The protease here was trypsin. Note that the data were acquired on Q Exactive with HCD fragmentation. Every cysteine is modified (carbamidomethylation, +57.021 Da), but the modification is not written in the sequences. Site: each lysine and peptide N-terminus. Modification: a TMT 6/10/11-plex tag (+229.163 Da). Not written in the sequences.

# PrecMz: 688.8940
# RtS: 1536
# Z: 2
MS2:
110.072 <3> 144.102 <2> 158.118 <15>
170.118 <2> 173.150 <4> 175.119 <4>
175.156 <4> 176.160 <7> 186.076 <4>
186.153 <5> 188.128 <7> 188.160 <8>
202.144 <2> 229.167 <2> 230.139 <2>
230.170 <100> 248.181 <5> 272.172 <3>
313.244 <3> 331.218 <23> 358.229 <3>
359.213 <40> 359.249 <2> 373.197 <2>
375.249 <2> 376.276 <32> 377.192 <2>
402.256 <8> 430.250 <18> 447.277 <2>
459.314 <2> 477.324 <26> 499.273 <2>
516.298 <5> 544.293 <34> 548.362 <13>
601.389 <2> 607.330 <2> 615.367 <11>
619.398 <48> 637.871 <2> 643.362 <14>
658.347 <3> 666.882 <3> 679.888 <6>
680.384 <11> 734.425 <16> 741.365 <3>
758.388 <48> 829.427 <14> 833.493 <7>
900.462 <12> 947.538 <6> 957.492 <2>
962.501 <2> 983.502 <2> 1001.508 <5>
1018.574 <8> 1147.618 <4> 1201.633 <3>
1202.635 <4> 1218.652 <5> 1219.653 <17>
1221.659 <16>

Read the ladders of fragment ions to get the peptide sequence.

With a charge of 2+, the precursor at m/z 688.8940 amounts to 1375.773 Da as a neutral molecule.

Stepping through the y ions from the C-terminus, beginning from water plus a proton (19.018):
y1 376.276: +357.258 = K(+229.16)
y2 477.324: +101.048 = T
y3 548.362: +71.038 = A
y4 619.398: +71.036 = A
y5 734.425: +115.027 = D
y6 833.493: +99.068 = V
y7 947.538: +114.045 = N
y8 1018.574: +71.036 = A
Subtract the last y ion from the whole peptide (MH+): 358.21 = E with the terminal +229.16

b series, read from the N-terminus, beginning at a proton (1.007):
b1 359.213: +358.206 = E with the terminal +229.16
b2 430.250: +71.037 = A
b3 544.293: +114.043 = N
b4 643.362: +99.069 = V
b5 758.388: +115.026 = D
b6 829.427: +71.039 = A
b7 900.462: +71.035 = A
b8 1001.508: +101.046 = T
Between the last b ion and the whole peptide (MH+ - H2O): 357.26 = K(+229.16)

The spectrum is assigned to EANVDAATK, calculated mass 1375.771 Da.

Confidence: 99%
Identified fragments: cleaved tag = 230.170; y4+ = 619.398; b5+ = 758.388; b1+ = 359.213; b3+ = 544.293; y1+ = 376.276; y2+ = 477.324; a1+ = 331.218; b2+ = 430.250; y5+ = 734.425; b6+ = 829.427; b4+ = 643.362; y3+ = 548.362; b7+ = 900.462; a4+ = 615.367; prec-NH3++ = 680.384; a2+ = 402.256; y8+ = 1018.574; y6+ = 833.493; y7+ = 947.538; prec-H2O++ = 679.888; a3+ = 516.298; b8+ = 1001.508; b5-NH3+ = 741.365; y4-H2O+ = 601.389; b8-H2O+ = 983.502; y2-H2O+ = 459.314; y1-NH3+ = 359.249